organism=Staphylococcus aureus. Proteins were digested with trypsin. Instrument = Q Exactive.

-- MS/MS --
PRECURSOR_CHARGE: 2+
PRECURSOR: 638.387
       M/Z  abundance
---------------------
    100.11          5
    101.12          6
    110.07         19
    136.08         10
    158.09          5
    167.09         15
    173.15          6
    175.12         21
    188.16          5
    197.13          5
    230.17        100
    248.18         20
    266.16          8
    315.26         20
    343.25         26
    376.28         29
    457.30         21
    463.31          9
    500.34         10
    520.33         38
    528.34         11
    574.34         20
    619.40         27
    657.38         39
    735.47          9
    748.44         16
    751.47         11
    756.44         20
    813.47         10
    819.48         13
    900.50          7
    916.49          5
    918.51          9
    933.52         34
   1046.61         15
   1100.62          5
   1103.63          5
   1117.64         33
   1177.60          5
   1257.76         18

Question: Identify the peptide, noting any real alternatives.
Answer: [TMT6plex]-LNAEVGSK[TMT6plex] - secure, 99%

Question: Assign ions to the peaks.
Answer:
ion	m/z
y1	376.28
y2	463.31
y3	520.33
y4	619.40
y5	748.44
y6	819.48
y7	933.52
b1	343.25
b2	457.30
b3	528.34
b4	657.38
b5	756.44
b6	813.47
b7	900.50
y7-NH3	916.49
a1	315.26
a3	500.34
cleaved tag	230.17

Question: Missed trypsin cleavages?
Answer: No missed sites.

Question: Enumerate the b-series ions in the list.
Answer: b1, b2, b3, b4, b5, b6 and b7.

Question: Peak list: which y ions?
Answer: y1, y2, y3, y4, y5, y6 and y7.